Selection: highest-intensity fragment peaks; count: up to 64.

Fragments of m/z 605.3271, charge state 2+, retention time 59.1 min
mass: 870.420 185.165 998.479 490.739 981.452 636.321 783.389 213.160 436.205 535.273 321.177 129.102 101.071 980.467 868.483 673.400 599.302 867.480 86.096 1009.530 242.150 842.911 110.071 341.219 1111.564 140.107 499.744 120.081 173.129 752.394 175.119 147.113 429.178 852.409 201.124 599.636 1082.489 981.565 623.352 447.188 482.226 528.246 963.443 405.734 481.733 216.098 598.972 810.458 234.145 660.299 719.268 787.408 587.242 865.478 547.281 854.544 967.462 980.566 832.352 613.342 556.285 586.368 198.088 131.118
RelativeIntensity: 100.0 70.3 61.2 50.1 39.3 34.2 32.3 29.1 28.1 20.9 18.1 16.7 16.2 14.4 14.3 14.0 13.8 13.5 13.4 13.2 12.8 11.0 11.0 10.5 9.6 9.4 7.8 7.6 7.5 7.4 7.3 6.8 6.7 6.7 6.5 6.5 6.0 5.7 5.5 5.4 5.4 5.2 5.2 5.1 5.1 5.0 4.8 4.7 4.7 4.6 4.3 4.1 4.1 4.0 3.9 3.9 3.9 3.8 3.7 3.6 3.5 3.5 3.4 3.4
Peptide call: VTGSLETK[Propionyl]YR (confidence 40%)
Precursor neutral mass: 1208.640 Da
Interpreted peaks:
m/z 86.096: Imm-L/I
m/z 173.129: a2
m/z 175.119: y1
m/z 201.124: b2
m/z 547.281: y9-NH3++
m/z 623.352: y4
m/z 752.394: y5
m/z 865.478: y6
m/z 1009.530: y8

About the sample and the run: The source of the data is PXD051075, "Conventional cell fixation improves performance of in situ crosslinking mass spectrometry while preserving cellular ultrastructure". Species in the dataset: Escherichia coli and Homo sapiens. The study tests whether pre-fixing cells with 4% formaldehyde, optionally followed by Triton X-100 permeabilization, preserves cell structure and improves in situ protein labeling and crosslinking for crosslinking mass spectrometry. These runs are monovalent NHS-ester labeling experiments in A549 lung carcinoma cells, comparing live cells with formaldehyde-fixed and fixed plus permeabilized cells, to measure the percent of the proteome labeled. Conditions of this sample: strain: A549; material: cells; treatment: 4% formaldehyde fixation; dose: 1 mM labeling reagent; time: 30 min labeling; medium: Ham's F-12K with 10% FBS. Digested with trypsin. Setup: Orbitrap Eclipse, HCD.